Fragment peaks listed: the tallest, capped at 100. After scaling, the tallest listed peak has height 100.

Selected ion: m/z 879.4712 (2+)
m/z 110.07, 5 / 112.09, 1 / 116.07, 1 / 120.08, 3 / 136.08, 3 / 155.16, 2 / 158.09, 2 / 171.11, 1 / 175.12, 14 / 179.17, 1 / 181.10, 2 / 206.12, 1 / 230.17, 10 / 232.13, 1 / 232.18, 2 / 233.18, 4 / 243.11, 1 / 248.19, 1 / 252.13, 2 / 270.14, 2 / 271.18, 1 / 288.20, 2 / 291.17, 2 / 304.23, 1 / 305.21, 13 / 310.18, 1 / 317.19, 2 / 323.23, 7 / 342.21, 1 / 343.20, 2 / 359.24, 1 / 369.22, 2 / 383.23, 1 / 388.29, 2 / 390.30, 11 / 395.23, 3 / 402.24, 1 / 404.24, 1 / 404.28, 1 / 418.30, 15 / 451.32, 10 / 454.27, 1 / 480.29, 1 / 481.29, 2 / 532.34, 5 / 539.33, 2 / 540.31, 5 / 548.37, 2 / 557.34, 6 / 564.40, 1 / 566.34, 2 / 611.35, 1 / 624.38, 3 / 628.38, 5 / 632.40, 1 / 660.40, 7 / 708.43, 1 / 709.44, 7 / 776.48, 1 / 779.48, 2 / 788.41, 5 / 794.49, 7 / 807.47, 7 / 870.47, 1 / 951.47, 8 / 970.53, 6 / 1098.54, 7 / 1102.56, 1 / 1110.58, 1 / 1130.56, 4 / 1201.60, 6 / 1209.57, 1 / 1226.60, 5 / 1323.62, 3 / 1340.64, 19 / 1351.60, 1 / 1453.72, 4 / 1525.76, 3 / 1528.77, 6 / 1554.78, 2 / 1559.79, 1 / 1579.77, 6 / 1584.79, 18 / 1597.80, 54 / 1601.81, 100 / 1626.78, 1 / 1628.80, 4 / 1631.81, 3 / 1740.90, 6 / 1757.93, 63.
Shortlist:
  (+304.21)-INQFYC(+57.02)APTALR: 0.99
Modified residues: a TMTpro tag on the N-terminus and carbamidomethylation on C6; Chemical formula: C73[13C]7H125N19[15N]2O21S; Calculated mass: 1756.9255 Da; Precursor error: +1.3 ppm; Intensity explained: 44%; Source protein: Acetyl-coenzyme A synthetase (ACSS1, A0A9F2R4R5); Organism: Python bivittatus; Order taken from the database: P8-T9
Annotation:
immonium R-NH3	112.09
immonium F	120.08
immonium Y	136.08
y1-NH3	158.09
y1	175.12
internal APT-H2O	252.13
internal APT	270.14
y2-NH3	271.18
y2	288.20
tag ion	305.21
y3-NH3	342.21
y3	359.24
internal PTAL	383.23
a1	390.30
b1	418.30
b2	532.34
y5-H2O	539.33
y5-NH3	540.31
y5	557.34
y6-NH3	611.35
y6	628.38
a3	632.40
b3	660.40
a4	779.48
y7	788.41
b4	807.47
p-H2O^2+	870.47
y8	951.47
b5	970.53
y9	1098.54
a6	1102.56
b6	1130.56
b7	1201.60
y10-NH3	1209.57
y10	1226.60
y11-NH3	1323.62
y11	1340.64
p	1757.93

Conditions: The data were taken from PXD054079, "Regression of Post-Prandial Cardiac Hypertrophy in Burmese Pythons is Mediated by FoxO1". The sample originates from Python bivittatus. Conditions of this sample: material: heart ventricle tissue; mixed: pooled feeding timepoints (TMT multiplex). Proteins were proteolysed with trypsin. Run on Q Exactive HF-X. Multiply charged fragments may be listed at their singly charged m/z, since the data were charge-deconvoluted.